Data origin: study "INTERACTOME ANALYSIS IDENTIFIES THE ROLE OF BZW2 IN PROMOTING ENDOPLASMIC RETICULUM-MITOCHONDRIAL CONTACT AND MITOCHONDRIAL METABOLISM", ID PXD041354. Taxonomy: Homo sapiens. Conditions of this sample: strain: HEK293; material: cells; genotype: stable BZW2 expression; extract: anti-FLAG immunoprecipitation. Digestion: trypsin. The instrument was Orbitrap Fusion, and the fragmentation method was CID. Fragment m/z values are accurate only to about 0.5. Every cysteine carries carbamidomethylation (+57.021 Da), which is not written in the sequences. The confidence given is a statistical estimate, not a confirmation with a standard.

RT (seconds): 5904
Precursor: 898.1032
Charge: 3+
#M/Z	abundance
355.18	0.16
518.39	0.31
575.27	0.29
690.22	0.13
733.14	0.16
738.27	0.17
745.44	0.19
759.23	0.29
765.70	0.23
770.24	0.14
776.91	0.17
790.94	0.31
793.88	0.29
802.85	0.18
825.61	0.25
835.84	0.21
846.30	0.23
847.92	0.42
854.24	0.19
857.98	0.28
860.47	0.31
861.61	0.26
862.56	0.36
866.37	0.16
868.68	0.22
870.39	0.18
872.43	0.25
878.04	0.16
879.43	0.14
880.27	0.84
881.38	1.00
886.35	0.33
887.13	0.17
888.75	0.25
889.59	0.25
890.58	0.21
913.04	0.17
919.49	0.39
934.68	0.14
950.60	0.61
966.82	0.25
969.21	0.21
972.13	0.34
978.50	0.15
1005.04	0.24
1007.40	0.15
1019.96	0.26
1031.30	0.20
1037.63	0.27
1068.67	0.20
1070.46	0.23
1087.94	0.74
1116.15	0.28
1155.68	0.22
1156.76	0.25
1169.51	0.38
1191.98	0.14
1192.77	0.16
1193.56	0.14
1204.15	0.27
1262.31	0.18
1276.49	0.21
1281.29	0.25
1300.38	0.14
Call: IGWSLTTSGM(ox)LLGEEEFSYGYSLK(+8), 90%
PTMs: oxidation on M10 and a heavy SILAC label on K24
Calculated mass: 2691.2869 Da
Error: +0.3 ppm
Intensity explained: 24%
Backbone bonds with an ion: 11 of 23
Protein: Heterogeneous nuclear ribonucleoprotein U (HNRNPU, Q00839)
Protein positions: 361-384
Observed mass: 2691.288 Da
Order not fixed by the main ion series: I1-L5, G9-L11, G13-E16, S22-K24
Fragment ions: 355.18 (y(3)), 518.39 (y(4)), 575.27 (y(5)), 738.27 (y(6)), 759.23 (b(7)), 765.70 (y(13)(2+)), 846.30 (b(8)), 934.68 (b(17)(2+)), 972.13 (y(8)), 1068.67 (y(19)(2+)), 1087.94 (b(20)(2+)), 1169.51 (b(21)(2+)), 1204.15 (b(22)-H2O(2+)), 1276.49 (b(12))